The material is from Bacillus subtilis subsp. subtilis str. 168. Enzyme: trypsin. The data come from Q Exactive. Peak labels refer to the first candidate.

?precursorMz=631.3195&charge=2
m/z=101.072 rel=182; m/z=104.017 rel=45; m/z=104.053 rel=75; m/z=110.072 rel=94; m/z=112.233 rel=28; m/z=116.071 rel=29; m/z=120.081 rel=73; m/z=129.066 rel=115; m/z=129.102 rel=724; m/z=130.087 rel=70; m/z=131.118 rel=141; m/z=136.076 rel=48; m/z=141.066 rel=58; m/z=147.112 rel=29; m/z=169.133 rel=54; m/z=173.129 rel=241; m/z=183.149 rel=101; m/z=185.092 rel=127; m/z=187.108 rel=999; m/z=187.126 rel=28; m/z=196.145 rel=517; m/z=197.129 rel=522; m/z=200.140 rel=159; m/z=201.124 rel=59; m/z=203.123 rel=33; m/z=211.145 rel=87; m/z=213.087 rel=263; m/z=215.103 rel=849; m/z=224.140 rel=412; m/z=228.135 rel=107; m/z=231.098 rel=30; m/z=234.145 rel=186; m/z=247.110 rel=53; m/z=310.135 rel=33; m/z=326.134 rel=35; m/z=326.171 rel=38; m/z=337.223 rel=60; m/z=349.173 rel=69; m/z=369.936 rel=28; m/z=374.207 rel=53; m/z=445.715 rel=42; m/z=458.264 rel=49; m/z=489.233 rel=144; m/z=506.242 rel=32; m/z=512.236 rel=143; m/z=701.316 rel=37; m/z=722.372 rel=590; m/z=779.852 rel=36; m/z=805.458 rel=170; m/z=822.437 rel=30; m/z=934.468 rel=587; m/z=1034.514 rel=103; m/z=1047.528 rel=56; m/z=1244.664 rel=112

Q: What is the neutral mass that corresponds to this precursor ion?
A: The calculation (m/z − 1.00728) × 2 returns 1260.624 Da.

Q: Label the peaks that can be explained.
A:
147.112: y1
234.145: y2
349.173: y3
512.236: y4
722.372: y6
1047.528: y9
215.103: b2
129.102: y1-H2O
130.087: y1-NH3
187.108: a2
183.149: int(LP-CO)
185.092: int(PD-CO)
211.145: int(LP)
213.087: int(PD)
326.171: int(LPD)
374.207: int(PIY)
489.233: int(DPIY)
701.316: int(PDPIYN[+0.9840])
136.076: immonium Y

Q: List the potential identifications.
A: DVLPDPIYN[+0.9840]SK
Reliability: 0.99
Competing matches: nothing close

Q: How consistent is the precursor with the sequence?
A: Against the calculated m/z of 631.3192, the error is +0.5 ppm.

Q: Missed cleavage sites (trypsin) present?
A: Missed sites: 0.

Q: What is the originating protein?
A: Small ribosomal subunit protein uS7 (rpsG, P21469), residues 11 to 21.